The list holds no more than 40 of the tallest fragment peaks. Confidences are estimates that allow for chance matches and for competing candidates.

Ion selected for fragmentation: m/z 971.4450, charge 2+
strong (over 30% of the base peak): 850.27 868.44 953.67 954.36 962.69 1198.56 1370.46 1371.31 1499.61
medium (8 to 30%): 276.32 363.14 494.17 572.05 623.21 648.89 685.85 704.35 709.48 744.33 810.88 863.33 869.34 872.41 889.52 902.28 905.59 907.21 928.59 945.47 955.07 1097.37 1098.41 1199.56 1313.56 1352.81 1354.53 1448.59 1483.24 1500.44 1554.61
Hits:
#1 NQSLEGDTTKGTSEMSEK, high, 99%
Formula: C76H128N22O35S
Calculated mass: 1940.8633 Da
Matched intensity: 56%
Backbone bonds with an ion: 9 of 17
From protein: DNA mismatch repair protein Mlh1 (MLH1, P40692)
Position in protein: 444-461
Species: Homo sapiens
Order not shown by the fragments: N1-L4, T9-K10, G11-S13, S16-K18
Ions assigned:
363.14	y3
494.17	y4
623.21	y5
685.85	y13++
744.33	b7
850.27	y16++ or y8-H2O
868.44	y8
869.34	y8 M+1
905.59	y17-H2O++
962.69	p-H2O++
1097.37	y10
1098.41	y10 M+1
1198.56	y11
1199.56	y11 M+1
1313.56	y12
1370.46	y13
1371.31	y13 M+1
1448.59	b14
1499.61	y14
1500.44	y14 M+1

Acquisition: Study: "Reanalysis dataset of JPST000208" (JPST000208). Taxonomy: Homo sapiens. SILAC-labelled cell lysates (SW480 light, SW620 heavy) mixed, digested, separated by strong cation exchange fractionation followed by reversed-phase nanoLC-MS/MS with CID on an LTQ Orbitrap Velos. Experimental condition: material: cultured cells; health: colorectal cancer; mixed cell lines: SW480 (non-metastatic) and SW620 (metastatic). Digestion protease: trypsin. Instrument of acquisition: LTQ Orbitrap Velos. MS2 resolution: low (0.5 m/z tolerance).